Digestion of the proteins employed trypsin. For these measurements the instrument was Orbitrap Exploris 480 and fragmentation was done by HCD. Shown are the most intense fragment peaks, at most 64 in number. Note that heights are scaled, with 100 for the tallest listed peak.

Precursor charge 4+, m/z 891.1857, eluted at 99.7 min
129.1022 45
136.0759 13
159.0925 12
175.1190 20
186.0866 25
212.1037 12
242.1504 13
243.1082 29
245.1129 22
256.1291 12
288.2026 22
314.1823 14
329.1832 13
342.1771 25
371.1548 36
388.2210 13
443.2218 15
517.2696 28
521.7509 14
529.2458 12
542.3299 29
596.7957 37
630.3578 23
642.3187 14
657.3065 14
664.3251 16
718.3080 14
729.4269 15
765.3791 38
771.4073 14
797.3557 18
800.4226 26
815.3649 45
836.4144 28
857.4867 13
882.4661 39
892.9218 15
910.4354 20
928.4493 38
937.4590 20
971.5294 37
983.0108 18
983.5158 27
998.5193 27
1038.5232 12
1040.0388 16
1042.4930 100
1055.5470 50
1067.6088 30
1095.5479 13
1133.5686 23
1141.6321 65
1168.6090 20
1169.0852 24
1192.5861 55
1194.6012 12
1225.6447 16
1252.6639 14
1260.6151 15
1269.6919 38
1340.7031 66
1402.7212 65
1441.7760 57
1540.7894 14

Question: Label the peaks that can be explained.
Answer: 388.2210 [y4], 517.2696 [y5], 664.3251 [y6], 765.3791 [y7], 836.4144 [y8], 937.4590 [y9], 1038.5232 [y10], 1095.5479 [y11], 1192.5861 [y12], 596.7957 [y12++], 1402.7212 [y14], 983.0108 [y18++], 1040.0388 [y19++], 1260.6151 [y24++], 1133.5686 [y32+++], 529.2458 [b4], 657.3065 [b5], 815.3649 [b7], 928.4493 [b8], 1042.4930 [b9], 521.7509 [b9++], 129.1022 [y1-H2O], 797.3557 [b7-H2O], 910.4354 [b8-H2O], 212.1037 [int(NP)], 256.1291 [int(PSA)], 329.1832 [int(TIN)], 371.1548 [int(PSAD)], 136.0759 [immonium Y], 159.0925 [immonium W], 983.5158 [y18++ isotope]

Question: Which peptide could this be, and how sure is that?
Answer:
#1 YIHDQGTINPSADANWTFKPLPGTTATFESGPK | 99%
Looks chimeric with: NAGVTAQGLNQVINDIR, charge 2, m/z 891.98; its peaks: 175.1190 [y1], 186.0866 [b2], 243.1082 [b3], 288.2026 [y2], 342.1771 [b4], 630.3578 [y5], 642.3187 [b7], 729.4269 [y6], 857.4867 [y7], 971.5294 [y8], 1141.6321 [y10], 1269.6919 [y11], 1441.7760 [y13]